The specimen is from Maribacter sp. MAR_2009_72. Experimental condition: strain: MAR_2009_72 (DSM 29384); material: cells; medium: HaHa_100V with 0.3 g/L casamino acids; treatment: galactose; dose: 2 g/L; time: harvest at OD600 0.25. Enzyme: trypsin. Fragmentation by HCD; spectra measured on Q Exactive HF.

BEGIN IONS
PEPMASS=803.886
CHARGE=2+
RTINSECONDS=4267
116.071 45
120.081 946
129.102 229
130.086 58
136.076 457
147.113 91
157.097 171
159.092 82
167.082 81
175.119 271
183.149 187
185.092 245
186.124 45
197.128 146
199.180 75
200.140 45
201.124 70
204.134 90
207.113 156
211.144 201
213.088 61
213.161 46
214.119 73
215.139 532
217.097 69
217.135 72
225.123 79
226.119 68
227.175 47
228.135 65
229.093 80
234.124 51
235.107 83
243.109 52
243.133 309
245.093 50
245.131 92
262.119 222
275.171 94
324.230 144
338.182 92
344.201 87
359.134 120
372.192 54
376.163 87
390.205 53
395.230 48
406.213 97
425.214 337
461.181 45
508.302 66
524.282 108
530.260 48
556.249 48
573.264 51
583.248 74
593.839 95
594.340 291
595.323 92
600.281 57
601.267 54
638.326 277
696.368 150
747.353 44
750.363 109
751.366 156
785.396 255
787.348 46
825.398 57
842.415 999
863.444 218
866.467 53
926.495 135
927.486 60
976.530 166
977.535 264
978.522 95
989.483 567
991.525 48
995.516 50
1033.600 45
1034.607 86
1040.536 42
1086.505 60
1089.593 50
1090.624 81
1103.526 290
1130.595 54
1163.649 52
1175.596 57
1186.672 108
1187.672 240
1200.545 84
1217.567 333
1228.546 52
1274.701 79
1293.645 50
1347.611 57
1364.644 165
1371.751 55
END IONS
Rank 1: ELFNNFGFNVSYR, high
Modified residues: none
Bonds covered: 11 of 12
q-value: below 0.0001
Stretches of unproven order: E1-L2
Explained peaks: 120.081 = immonium F | 136.076 = immonium Y | 175.119 = y1 | 186.124 = int(NV-CO) | 214.119 = int(NV) | 215.139 = a2 | 225.123 = b2-H2O | 229.093 = int(NN) | 234.124 = int(FN-CO) | 243.133 = b2 | 262.119 = int(FN) | 338.182 = y2 | 372.192 = b3-H2O | 376.163 = int(FNN) | 390.205 = b3 | 425.214 = y3 | 524.282 = y4 | 600.281 = b5-H2O | 601.267 = b5-NH3 | 638.326 = y5 | 747.353 = b6-H2O | 785.396 = y6 | 825.398 = y7-NH3 | 842.415 = y7 | 989.483 = y8 | 1086.505 = y9-NH3 | 1103.526 = y9 | 1200.545 = y10-NH3 | 1217.567 = y10 | 1347.611 = y11-NH3 | 1364.644 = y11